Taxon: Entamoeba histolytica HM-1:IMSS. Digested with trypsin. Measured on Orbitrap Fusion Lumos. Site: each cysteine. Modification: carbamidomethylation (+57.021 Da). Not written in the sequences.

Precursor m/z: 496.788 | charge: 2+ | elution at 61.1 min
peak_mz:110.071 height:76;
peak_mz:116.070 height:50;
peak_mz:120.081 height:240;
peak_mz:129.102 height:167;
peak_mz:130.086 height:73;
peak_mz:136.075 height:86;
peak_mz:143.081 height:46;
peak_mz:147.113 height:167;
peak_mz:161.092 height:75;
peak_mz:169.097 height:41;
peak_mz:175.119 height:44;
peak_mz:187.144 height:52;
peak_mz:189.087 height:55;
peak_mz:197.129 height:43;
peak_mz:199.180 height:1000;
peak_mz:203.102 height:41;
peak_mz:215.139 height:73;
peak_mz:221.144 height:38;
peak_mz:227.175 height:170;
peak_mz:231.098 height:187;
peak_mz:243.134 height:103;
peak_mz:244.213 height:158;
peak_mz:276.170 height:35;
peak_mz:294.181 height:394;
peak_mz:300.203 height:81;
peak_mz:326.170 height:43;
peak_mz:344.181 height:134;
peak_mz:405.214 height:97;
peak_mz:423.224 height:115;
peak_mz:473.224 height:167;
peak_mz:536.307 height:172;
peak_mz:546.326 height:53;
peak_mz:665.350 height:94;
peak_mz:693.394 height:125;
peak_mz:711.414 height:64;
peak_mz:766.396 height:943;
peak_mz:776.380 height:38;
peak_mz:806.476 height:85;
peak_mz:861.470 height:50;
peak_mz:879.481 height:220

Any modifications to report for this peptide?
No modifications to list.

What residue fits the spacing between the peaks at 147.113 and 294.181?
The gap amounts to 147.068; the matching residue is phenylalanine (F) at residue mass 147.068.

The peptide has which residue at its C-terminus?
Residue: lysine (K).

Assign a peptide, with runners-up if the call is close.
IITELEFK
Match confidence: 0.99

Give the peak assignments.
| m/z | ion |
|---|---|
| 120.08 | imm. F |
| 129.10 | y1-H2O |
| 130.09 | y1-NH3 |
| 147.11 | y1 |
| 187.14 | int(IT-CO) |
| 197.13 | int(IT-H2O) |
| 199.18 | a2 |
| 203.10 | int(TE-CO) |
| 215.14 | int(IT) |
| 227.18 | b2 |
| 231.10 | int(TE) |
| 243.13 | int(EL) |
| 276.17 | y2-H2O |
| 294.18 | y2 |
| 326.17 | int(ITE-H2O) |
| 344.18 | int(ITE) |
| 405.21 | y3-H2O |
| 423.22 | y3 |
| 473.22 | int(TELE) |
| 536.31 | y4 |
| 665.35 | y5 |
| 766.40 | y6 |
| 861.47 | y7-H2O |
| 879.48 | y7 |

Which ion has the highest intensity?
m/z: 199.180 | Ion: a2 | Description: the first 2 residues (II), charge 1+, minus CO

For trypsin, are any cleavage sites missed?
None.

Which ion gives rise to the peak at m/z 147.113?
The m/z 147.113 peak is y1, meaning the last residue (K), charge 1+.